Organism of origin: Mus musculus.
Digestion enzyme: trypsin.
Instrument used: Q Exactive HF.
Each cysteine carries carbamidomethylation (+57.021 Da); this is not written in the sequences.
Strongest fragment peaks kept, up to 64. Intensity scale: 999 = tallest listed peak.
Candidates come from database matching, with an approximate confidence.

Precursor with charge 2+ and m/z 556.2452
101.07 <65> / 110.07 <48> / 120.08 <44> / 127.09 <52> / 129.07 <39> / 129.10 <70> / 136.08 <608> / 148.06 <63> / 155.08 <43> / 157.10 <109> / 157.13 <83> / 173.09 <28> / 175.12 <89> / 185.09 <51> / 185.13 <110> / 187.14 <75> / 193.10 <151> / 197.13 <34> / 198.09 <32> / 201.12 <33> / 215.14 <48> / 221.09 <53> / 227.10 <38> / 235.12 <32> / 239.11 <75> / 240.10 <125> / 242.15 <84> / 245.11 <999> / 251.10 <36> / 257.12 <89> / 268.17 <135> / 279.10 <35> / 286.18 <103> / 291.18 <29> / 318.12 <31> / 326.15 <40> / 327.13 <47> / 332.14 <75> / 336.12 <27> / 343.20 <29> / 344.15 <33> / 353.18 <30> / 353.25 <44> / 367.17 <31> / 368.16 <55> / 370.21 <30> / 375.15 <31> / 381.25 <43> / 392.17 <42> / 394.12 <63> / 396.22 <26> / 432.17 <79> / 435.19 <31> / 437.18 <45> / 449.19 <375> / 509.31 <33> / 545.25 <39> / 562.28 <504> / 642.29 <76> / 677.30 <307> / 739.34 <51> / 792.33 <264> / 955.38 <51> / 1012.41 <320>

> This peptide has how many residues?
Peptide length = 10 residues.

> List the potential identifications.
#1 VGYDDIGGCR 0.99

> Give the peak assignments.
a2: 129.10
Imm-Y: 136.08
b2: 157.10
y1: 175.12
internal GY-CO: 193.10
internal GY: 221.09
internal YD-CO: 251.10
internal YD: 279.10
y2-NH3: 318.12
internal GYD: 336.12
y3-NH3: 375.15
y3: 392.17
internal YDD: 394.12
y4-NH3: 432.17
b4: 435.19
y4: 449.19
y5-NH3: 545.25
y5: 562.28
y6: 677.30
y7: 792.33
y8: 955.38
y9: 1012.41

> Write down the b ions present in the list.
b2 and b4.

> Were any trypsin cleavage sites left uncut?
No missed cleavages.

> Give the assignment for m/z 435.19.
m/z 435.19 = b4; the first 4 residues (VGYD), charge 1+.